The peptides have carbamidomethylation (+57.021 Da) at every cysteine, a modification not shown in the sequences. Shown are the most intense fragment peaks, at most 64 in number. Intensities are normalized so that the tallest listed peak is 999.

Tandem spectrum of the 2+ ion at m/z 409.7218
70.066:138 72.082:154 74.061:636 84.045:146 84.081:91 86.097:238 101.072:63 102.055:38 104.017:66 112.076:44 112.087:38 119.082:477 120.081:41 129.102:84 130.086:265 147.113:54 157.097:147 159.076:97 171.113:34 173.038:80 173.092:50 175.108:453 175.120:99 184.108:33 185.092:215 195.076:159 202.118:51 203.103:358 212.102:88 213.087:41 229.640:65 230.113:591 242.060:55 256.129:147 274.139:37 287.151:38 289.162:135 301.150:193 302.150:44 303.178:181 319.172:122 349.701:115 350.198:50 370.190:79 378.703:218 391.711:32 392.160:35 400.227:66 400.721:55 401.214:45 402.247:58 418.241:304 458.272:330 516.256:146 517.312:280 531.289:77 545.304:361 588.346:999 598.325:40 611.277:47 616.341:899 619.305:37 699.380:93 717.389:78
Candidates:
1) TQAVVSGR via the M+1 peak | 85%
2) TQ[Deamidated]AVVSGR | 5%
The extra dalton could be deamidation or an isotope peak.
Formula: C33H60N12O12
Monoisotopic mass: 816.4454 Da
Matched intensity: 40%
Bond coverage: 5 of 7
Interpreted peaks for the leading candidate: y6+ at 588.35 | a1+ at 74.06 | b2+ at 230.11 | y4+ at 418.24 | y5+ at 517.31 | b3+ at 301.15 | V immonium at 72.08 | Q-NH3 immonium at 84.05 | y3+ at 319.17 | y7-H2O++ at 349.70 | y1+ at 175.12 | y7-NH3+ at 699.38 | b2-H2O+ at 212.10 | p-H2O++ at 400.23 | Q immonium at 101.07 | p-NH3++ at 400.72 | a2+ at 202.12 | y4-NH3+ at 401.21 | b2-NH3+ at 213.09 | R-NH3 immonium at 112.09
Likely also present: TTASPSVR/2 at m/z 409.72, with b2+ at 203.10 | b3+ at 274.14 | y4+ at 458.27 | y5+ at 545.30 | y6+ at 616.34 | y7+ at 717.39

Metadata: The material is from Homo sapiens. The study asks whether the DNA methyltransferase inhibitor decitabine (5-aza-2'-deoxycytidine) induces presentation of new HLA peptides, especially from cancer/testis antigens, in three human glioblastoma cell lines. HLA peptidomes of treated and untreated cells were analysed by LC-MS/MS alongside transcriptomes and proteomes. Recorded for this sample: material: glioblastoma cell line cells. Spectra were acquired by HCD fragmentation.